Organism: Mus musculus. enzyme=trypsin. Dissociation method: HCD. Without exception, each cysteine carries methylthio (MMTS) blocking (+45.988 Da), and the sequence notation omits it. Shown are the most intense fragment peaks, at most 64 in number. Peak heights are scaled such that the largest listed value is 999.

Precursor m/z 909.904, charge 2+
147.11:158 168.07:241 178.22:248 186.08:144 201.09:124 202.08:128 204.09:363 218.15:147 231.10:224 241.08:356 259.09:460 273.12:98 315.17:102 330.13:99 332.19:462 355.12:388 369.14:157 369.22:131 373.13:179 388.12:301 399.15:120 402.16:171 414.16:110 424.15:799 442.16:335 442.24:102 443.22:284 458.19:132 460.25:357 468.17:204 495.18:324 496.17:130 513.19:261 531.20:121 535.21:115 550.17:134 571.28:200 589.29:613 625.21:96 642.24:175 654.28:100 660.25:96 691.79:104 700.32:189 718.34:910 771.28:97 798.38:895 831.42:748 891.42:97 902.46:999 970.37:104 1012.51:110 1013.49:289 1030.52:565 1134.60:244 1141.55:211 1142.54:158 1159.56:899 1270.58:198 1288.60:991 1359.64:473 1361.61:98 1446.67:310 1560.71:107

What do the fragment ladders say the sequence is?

Converting the precursor at m/z 909.904 (2+) to neutral mass gives 1817.793 Da.

Take water plus a proton (19.018) as the start and read the y series from the C-terminus:
y1 147.11: +128.09 = K
y2 218.15: +71.04 = A
y3 332.19: +114.04 = N
y4 460.25: +128.06 = Q
y5 589.29: +129.04 = E
y6 718.34: +129.05 = E
y7 831.42: +113.08 = L/I
y8 902.46: +71.04 = A
y9 1030.52: +128.06 = Q
y10 1159.56: +129.04 = E
y11 1288.60: +129.04 = E
y12 1359.64: +71.04 = A
y13 1446.67: +87.03 = S
y14 1560.71: +114.04 = N
Going from the last y ion to the whole peptide (MH+): 258.09 = perhaps E + E

The b ions, taken from the N-terminus, build up from a proton (1.007):
b2 259.09: +258.08 = perhaps E + E
b3 373.13: +114.04 = N
b5 531.20: +158.07 = tentatively A + S, or G + T, order unknown
b6 660.25: +129.05 = E

Together the steps give [258.08]NSAEEQALEEQNAK, with each open stretch written as its mass. Read L as L or I.

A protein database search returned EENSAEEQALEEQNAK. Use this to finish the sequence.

EE accounts for the 258.08 gap (calc. 258.085).
Whole peptide: calculated 1817.792 Da, measured 1817.793.

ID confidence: very strong
Peak annotations: 147.11: y1+, 201.09: AE internal, 202.08: NS internal, 218.15: y2+, 231.10: a2+, 241.08: b2-H2O+, 259.09: b2+, 273.12: NSA internal, 315.17: y3-NH3+, 330.13: AEE internal, 332.19: y3+, 355.12: b3-H2O+, 373.13: b3+, 402.16: ENSA internal, 442.16: b4-H2O+, 442.24: y4-H2O+, 443.22: y4-NH3+, 458.19: AEEQ internal, 460.25: y4+, 513.19: b5-H2O+, 531.20: b5+, 589.29: y5+, 642.24: b6-H2O+, 660.25: b6+, 700.32: y6-H2O+, 718.34: y6+, 771.28: b7-H2O+, 831.42: y7+, 902.46: y8+, 970.37: b9-H2O+, 1012.51: y9-H2O+, 1013.49: y9-NH3+, 1030.52: y9+, 1141.55: y10-H2O+, 1142.54: y10-NH3+, 1159.56: y10+, 1270.58: y11-H2O+, 1288.60: y11+, 1359.64: y12+, 1446.67: y13+, 1560.71: y14+